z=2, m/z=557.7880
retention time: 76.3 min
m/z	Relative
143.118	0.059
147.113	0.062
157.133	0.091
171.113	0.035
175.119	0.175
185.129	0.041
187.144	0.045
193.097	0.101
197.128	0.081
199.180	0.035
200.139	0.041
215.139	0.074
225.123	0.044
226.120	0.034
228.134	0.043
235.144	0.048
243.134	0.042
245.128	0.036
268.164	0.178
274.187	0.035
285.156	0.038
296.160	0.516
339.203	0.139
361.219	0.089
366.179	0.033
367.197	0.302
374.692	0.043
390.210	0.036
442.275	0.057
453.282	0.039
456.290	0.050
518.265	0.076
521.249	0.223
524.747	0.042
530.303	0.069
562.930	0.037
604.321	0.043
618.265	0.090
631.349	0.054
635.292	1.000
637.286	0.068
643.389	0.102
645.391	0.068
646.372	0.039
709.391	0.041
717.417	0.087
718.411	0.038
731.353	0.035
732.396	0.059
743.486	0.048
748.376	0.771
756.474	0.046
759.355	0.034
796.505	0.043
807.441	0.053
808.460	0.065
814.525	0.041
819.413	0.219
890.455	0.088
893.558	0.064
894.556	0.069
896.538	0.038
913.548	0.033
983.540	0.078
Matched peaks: 175.119 is y1 | 274.187 is y2 | 361.219 is y3 | 521.249 is y4 | 635.292 is y5 | 748.376 is y6 | 374.692 is y6^2+ | 819.413 is y7 | 890.455 is y8 | 225.123 is b2 | 296.160 is b3 | 367.197 is b4 | 618.265 is y5-NH3 | 731.353 is y6-NH3 | 366.179 is y6-NH3^2+ | 197.128 is a2 | 268.164 is a3 | 339.203 is a4 | 157.133 is int LA-CO | 185.129 is int LA | 200.139 is int LN-CO | 228.134 is int LN
Suggested sequence: (pyro)-QLAALNC(cam)SVR
Est. probability: 0.99
Modified residues: cyclisation to pyroglutamate on the N-terminus and carbamidomethylation on C7; Monoisotopic mass: 1113.5601 Da; Cleavages seen: 8 of 9; Source protein: Nuclear pore complex protein Nup50 (NUP50, Q9UKX7); Observed mass: 1113.561 Da; Stretches of unproven order: Q1-L2

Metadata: This one is from Homo sapiens. The sample: strain: NB4; material: cells; medium: RPMI-1640; method: label-free nanoLC-MS/MS, Q Exactive, Top10 HCD. The protease used was trypsin. The fragments were produced by HCD.